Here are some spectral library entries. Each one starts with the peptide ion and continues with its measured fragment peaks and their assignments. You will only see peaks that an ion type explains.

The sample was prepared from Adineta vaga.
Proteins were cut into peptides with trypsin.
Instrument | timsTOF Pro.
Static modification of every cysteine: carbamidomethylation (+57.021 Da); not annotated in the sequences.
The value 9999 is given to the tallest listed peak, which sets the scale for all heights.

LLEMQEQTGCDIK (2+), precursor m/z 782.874
BEGIN PEAKS
- 227.177 1840 "b_2"
- 260.196 1106 "y_2"
- 356.220 5815 "b_3"
- 375.225 1451 "y_3"
- 389.151 1284 "int. EMQ"
- 487.259 1568 "b_4"
- 502.234 1840 "int. LEMQ"
- 535.254 1821 "y_4"
- 592.277 5809 "y_5"
- 598.293 1089 "b_5-NH3"
- 615.321 3056 "b_5"
- 693.325 8253 "y_6"
- 744.363 2066 "b_6"
- 773.867 2353 "precursor-H2O^2"
- 821.383 5780 "y_7"
- 872.415 1409 "b_7"
- 950.426 9782 "y_8"
- 1078.485 9999 "y_9"
- 1192.491 1282 "y_10-NH3"
- 1209.527 8256 "y_10"
- 1305.560 1142 "b_11"
- 1338.568 7093 "y_11"
- 1433.646 1251 "y_12-H2O"
END PEAKS
P(correct): 0.99